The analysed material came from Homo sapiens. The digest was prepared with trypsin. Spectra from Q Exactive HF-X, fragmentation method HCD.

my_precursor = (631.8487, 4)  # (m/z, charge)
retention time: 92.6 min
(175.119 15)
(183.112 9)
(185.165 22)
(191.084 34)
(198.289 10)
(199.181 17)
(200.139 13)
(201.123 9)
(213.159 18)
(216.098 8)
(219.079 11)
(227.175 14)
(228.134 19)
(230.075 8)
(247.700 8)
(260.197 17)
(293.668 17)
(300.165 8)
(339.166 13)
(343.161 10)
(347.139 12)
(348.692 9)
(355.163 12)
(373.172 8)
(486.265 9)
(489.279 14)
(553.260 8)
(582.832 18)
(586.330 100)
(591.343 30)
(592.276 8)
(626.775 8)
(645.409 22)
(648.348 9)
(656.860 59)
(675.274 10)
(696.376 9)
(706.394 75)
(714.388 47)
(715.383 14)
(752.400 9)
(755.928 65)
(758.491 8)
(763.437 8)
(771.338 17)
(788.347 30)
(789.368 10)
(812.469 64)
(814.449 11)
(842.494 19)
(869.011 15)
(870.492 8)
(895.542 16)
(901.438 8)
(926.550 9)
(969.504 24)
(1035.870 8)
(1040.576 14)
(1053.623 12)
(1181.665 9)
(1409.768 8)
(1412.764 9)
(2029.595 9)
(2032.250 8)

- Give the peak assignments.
  m/z 645.409: y5
m/z 758.491: y6 +L
m/z 895.542: y7 +H
m/z 1053.623: y9 +SA
m/z 1181.665: y10 +Q
m/z 591.343: y10++
m/z 656.860: y11++ +M
m/z 706.394: y12++ +V
m/z 755.928: y13++ +V
m/z 812.469: y14++ +L
m/z 869.011: y15++ +L
m/z 219.079: b2 +SM
m/z 347.139: b3 +Q
m/z 675.274: b6 +VDN
m/z 788.347: b7 +L
m/z 901.438: b8 +L
m/z 582.832: y10-NH3++
m/z 648.348: y11-NH3++
m/z 771.338: b7-NH3
m/z 191.084: a2
m/z 185.165: internal LV-CO
m/z 199.181: internal LL-CO
m/z 200.139: internal QV-CO
m/z 213.159: internal LV
m/z 216.098: internal QS
m/z 227.175: internal LL
m/z 228.134: internal QV
m/z 230.075: internal DN
m/z 343.161: internal QVD

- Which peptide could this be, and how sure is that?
  SMQVDNLLLVVMQSAHLTIQRK
Estimated probability: 0.99